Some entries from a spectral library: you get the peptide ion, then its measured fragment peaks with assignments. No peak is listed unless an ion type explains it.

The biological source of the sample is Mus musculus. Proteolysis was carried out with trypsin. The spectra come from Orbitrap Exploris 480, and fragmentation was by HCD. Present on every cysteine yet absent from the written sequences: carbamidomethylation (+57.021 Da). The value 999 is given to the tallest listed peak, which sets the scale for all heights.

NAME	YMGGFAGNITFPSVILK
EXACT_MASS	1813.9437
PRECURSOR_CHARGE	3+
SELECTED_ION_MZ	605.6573
Ion m/z | I | assignment
:--- | :--- | :---
120.081 | 999 | immonium F
130.086 | 65 | y1-NH3
136.076 | 506 | immonium Y
147.113 | 107 | y1
219.114 | 360 | internal FA
260.196 | 126 | y2
262.119 | 114 | internal GGF
266.148 | 104 | internal PSV-H2O
267.115 | 309 | a2
284.161 | 164 | internal PSV
295.112 | 121 | b2
328.723 | 160 | y6 2+
373.283 | 106 | y3
397.245 | 194 | internal PSVI
510.329 | 118 | internal PSVIL
656.435 | 920 | y6
781.309 | 183 | b8-NH3
798.329 | 186 | b8
803.505 | 469 | y7
904.547 | 574 | y8
1188.680 | 84 | y11
ID confidence: 0.99